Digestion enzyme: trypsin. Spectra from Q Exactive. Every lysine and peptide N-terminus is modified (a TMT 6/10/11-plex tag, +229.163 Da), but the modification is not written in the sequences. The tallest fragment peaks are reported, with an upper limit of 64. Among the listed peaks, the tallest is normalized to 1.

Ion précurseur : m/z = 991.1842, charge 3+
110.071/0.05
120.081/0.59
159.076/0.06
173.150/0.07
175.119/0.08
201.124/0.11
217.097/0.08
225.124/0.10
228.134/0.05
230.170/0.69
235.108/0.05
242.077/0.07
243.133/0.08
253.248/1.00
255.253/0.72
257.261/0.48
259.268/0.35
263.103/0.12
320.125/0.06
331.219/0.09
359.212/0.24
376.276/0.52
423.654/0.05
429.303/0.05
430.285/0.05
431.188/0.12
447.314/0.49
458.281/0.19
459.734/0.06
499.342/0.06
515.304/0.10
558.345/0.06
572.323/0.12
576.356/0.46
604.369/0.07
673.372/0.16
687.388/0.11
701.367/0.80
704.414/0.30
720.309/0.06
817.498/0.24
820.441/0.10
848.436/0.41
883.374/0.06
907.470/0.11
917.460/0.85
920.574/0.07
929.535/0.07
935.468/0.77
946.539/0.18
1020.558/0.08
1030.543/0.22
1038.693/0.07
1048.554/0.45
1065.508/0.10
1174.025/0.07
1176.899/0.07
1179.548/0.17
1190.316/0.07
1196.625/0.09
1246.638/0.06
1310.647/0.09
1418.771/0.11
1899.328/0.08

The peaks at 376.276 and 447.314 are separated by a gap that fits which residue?
Difference 71.038, in line with alanine (A) (residue mass 71.037).

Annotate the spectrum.
y1 +K (376.276), y2 +A (447.314), y3 +E (576.356), y4 +Q (704.414), y5 +L (817.498), y6 +E (946.539), y11 (1418.771), b1 +E (359.212), b2 +V (458.281), b3 +G (515.304), b4 +G (572.323), b5 +E (701.367), b6 +F (848.436), b7 +S (935.468), b8 +I (1048.554), b10 +FD (1310.647), y2-H2O (429.303), y3-H2O (558.345), y4-NH3 (687.388), b7-H2O (917.460), b8-H2O (1030.543), a1 (331.219), a2 (430.285), a5 (673.372), a6 (820.441), a7 (907.470), a8 (1020.558), TG internal (159.076), SI internal (201.124), FS-H2O internal (217.097), LE-H2O internal (225.124), NL internal (228.134), FS internal (235.108), LE internal (243.133), FD internal (263.103), FDG internal (320.125), imm(F) (120.081), cleaved tag (230.170)

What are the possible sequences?
1. EVGGEFSIFDGSVTGSNLELQEAK 99%

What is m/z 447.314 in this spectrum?
The signal at m/z 447.314 is annotated y2: the last 2 residues (AK), charge 1+.

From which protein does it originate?
Activator of Hsp90 ATPase AHSA1-like N-terminal domain-containing protein (KIW84_032320, A0A9D4XU02, Pisum sativum), residues 256 to 279.

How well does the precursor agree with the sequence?
That is an error of +2.7 ppm, since the calculated m/z is 991.1815.

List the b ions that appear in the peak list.
b1, b2, b3, b4, b5, b6, b7, b8 and b10.